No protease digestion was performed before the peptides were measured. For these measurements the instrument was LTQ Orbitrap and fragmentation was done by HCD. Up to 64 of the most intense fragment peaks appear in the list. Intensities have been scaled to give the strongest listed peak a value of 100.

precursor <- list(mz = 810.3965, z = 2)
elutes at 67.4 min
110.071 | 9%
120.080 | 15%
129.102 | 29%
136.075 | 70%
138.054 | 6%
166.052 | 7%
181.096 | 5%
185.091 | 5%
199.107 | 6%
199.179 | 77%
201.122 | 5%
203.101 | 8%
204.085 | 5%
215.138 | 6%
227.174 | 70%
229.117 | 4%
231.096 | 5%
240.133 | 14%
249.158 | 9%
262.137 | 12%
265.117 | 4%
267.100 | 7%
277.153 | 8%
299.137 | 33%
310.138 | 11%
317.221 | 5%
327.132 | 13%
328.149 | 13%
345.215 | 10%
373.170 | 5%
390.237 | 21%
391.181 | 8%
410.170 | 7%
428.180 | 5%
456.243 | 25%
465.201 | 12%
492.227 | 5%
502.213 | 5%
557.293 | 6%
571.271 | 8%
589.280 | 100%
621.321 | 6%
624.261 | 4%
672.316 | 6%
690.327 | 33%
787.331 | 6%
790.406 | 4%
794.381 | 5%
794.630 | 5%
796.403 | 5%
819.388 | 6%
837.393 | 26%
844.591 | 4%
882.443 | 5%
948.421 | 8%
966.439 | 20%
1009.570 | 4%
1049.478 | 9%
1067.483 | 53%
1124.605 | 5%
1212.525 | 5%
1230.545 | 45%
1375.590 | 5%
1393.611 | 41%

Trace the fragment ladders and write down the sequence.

The precursor's neutral mass is 1618.778 Da, given m/z 810.3965 and charge 2+.

Stepping through the y ions from the C-terminus, beginning from water plus a proton (19.018):
y2 262.137: +243.119 = a gap (could be D + K, or G + W, or R + S, in either order)
y3 391.181: +129.044 = E
y4 492.227: +101.046 = T
y5 589.280: +97.053 = P
y6 690.327: +101.047 = T
y7 837.393: +147.066 = F
y8 966.439: +129.046 = E
y9 1067.483: +101.044 = T
y10 1230.545: +163.062 = Y
y11 1393.611: +163.066 = Y
The gap from the last y ion to the whole peptide (MH+) is 226.17, which corresponds to a mass that would fit L/I + L/I

For the b series, read from the N-terminus and start from a proton (1.007):
b2 227.174: +226.167 = a mass that would fit L/I + L/I
b3 390.237: +163.063 = Y

The steps fix [226.167]YYTEFTPTE[243.119], where a mass stands for residues that they leave open.

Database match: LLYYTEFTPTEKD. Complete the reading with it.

226.167 = LL (calculated 226.168)
243.119 = KD (calculated 243.122)
Whole peptide: calculated 1618.777 Da, measured 1618.778.

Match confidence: 99%
Peaks accounted for: imm. F = 120.080 | imm. Y = 136.075 | int TP-H2O = 181.096 | int TP = 199.107 | a(2) = 199.179 | int TE-CO = 203.101 | b(2) = 227.174 | int TE = 231.096 | int LY-CO = 249.158 | y(2) = 262.137 | int YT = 265.117 | int LY = 277.153 | int YY-CO = 299.137 | int PTE-H2O = 310.138 | int YY = 327.132 | int PTE = 328.149 | y(3)-H2O = 373.170 | b(3) = 390.237 | y(3) = 391.181 | int YYT-H2O = 410.170 | int YYT = 428.180 | int PTEK = 456.243 | y(4) = 492.227 | y(5)-H2O = 571.271 | y(5) = 589.280 | y(6)-H2O = 672.316 | y(6) = 690.327 | y(7)-H2O = 819.388 | y(7) = 837.393 | y(8)-H2O = 948.421 | y(8) = 966.439 | y(9)-H2O = 1049.478 | y(9) = 1067.483 | y(10)-H2O = 1212.525 | y(10) = 1230.545 | y(11)-H2O = 1375.590 | y(11) = 1393.611